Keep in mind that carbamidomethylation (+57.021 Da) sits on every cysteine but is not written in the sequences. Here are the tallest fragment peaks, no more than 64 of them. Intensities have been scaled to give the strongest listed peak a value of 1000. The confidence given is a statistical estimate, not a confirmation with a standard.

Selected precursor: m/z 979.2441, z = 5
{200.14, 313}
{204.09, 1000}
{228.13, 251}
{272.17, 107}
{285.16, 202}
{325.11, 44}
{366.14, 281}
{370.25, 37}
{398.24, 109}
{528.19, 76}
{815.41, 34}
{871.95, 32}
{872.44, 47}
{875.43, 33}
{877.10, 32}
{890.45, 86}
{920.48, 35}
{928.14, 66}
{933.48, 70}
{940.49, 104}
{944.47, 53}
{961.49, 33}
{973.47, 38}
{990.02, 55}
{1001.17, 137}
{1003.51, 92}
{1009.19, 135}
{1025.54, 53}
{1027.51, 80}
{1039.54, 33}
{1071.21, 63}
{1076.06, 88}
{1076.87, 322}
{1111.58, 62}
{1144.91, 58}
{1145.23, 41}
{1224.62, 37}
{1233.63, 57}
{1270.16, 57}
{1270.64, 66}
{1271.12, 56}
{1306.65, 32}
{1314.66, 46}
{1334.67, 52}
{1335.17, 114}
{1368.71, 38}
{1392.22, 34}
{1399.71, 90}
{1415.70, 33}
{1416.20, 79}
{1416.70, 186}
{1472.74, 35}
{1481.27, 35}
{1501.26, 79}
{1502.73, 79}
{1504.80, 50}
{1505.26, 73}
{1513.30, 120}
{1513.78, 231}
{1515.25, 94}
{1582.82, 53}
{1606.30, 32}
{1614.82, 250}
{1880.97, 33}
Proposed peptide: NIGLYENATAVHLTIQM[Oxidation]LHNNYQVPR carrying about 1867 Da of N-glycan of unsettled composition
Conf.: high, 90%
Precursor neutral mass: 4891.184 Da
Identified fragments: y2 +PR = 272.17; y7 = 890.45; y8 +H = 1027.51; y13^2 = 815.41; y14^2 +L = 871.95; y15^2 +H = 940.49; y16^2 +V = 990.02; y17^2 +A = 1025.54; y18^2 +T = 1076.06; y19^2 +A = 1111.58; y22^2 +YEN = 1314.66; y24^2 +GL = 1399.71; y24^3 = 933.48; b2 +NI = 228.13; b3 +G = 285.16; b4 +L = 398.24; b8 = 875.43; a2 = 200.14; a4 = 370.25; ox HexNAc = 204.09; ox HexHexNAc = 366.14; ox Hex2HexNAc = 528.19; Y0^3 = 1009.19; Y1^3 = 1076.87; Y1^2 = 1614.82; y14^2 M+1 = 872.44

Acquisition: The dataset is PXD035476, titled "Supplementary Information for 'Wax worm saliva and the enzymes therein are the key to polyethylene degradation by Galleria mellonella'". Derived from Galleria mellonella. Conditions of this sample: material: saliva; time: larva; medium: beeswax. Digestion was done with trypsin. Analysis was carried out on Q Exactive HF.